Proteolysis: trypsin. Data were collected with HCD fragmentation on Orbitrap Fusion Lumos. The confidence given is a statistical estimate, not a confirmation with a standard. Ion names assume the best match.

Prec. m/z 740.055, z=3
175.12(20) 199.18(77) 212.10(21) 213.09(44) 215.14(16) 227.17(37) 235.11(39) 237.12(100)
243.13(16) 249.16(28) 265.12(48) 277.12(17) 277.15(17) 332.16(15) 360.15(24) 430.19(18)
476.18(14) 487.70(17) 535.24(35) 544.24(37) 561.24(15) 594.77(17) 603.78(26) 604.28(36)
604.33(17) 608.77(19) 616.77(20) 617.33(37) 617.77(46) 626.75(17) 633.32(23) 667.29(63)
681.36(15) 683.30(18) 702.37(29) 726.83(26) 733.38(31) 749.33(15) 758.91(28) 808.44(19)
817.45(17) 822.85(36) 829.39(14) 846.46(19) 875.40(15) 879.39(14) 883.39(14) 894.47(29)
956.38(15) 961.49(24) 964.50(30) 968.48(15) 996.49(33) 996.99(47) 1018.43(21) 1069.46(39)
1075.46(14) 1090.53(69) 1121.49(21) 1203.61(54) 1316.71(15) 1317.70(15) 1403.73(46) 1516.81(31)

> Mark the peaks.
175.12 y1
604.33 y5
733.38 y6
846.46 y7
961.49 y8
1090.53 y9
1203.61 y10
1403.73 y12
702.37 y12^2+
1516.81 y13
758.91 y13^2+
808.44 y14^2+
894.47 y16^2+
996.49 y18^2+
227.17 b2
964.50 y18-CH4SO^2+
199.18 a2
996.99 y18^2+ iso1

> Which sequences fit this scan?
#1 ILGM[+15.9949]GDVLSLIEDIESKVDR | confident, 99%

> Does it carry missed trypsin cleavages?
1 missed: after K17.

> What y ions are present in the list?
y1, y5, y6, y7, y8, y9, y10, y12, y13, y14, y16 and y18.

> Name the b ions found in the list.
b2.